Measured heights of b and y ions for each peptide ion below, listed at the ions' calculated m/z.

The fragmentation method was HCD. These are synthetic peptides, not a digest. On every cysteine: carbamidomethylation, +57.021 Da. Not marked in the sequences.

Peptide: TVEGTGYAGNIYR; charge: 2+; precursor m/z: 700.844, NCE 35
175.119(56%) "y1"
201.123(77%) "b2"
330.166(10%) "b3"
338.182(18%) "y2"
565.309(7%) "y4"
622.331(61%) "y5"
650.320(8%) "y12++"
693.368(83%) "y6"
856.431(42%) "y7"
913.453(93%) "y8"
1014.500(26%) "y9"
1071.522(87%) "y10"
1200.564(100%) "y11"

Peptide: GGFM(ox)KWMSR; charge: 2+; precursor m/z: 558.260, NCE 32
115.050(2%) "b2"
175.119(49%) "y1"
262.119(39%) "b3"
262.151(23%) "y2"
354.187(8%) "y5++"
393.191(35%) "y3"
409.154(13%) "b4"
427.704(19%) "y6++"
529.749(12%) "y8++"
579.271(100%) "y4"
707.366(63%) "y5"
723.328(4%) "b6"
854.401(15%) "y6"

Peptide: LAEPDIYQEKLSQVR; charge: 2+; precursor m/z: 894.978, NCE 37
175.119(46%) "y1"
185.128(54%) "b2"
274.187(14%) "y2"
314.171(17%) "b3"
489.278(39%) "y4"
575.814(19%) "y9++"
602.362(30%) "y5"
730.457(54%) "y6"
738.396(43%) "y12++"
859.500(55%) "y7"
987.558(57%) "y8"
1150.621(100%) "y9"
1263.706(25%) "y10"
1378.733(17%) "y11"
1475.785(38%) "y12"

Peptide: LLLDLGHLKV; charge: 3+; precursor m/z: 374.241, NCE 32
118.086(10%) "y1"
227.175(44%) "b2"
246.181(30%) "y2"
248.666(10%) "y4++"
333.719(17%) "y6++"
359.265(22%) "y3"
391.232(15%) "y7++"
447.774(23%) "y8++"
496.324(18%) "y4"
553.346(46%) "y5"
666.430(46%) "y6"
781.457(100%) "y7"
894.541(17%) "y8"

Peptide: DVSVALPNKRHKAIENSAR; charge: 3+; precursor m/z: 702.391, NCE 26
175.119(6%) "y1"
215.103(19%) "b2"
302.135(17%) "b3"
401.203(7%) "b4"
444.749(2%) "y8++"
447.231(3%) "y4"
472.240(16%) "b5"
513.278(3%) "y9++"
540.812(1%) "b10++"
576.274(1%) "y5"
585.324(3%) "b6"
591.329(3%) "y10++"
609.341(2%) "b11++"
655.376(1%) "y11++"
673.389(12%) "b12++"
682.377(2%) "b7"
689.358(3%) "y6"
708.907(2%) "b13++"
712.397(2%) "y12++"
760.395(9%) "y7"
760.924(100%) "y13++"
765.449(2%) "b14++"
817.466(34%) "y14++"
829.970(3%) "b15++"
852.984(81%) "y15++"
888.490(1%) "y8"
902.519(17%) "y16++"
946.035(53%) "y17++"
966.026(4%) "b18++"
1025.549(2%) "y9"
1080.616(1%) "b10"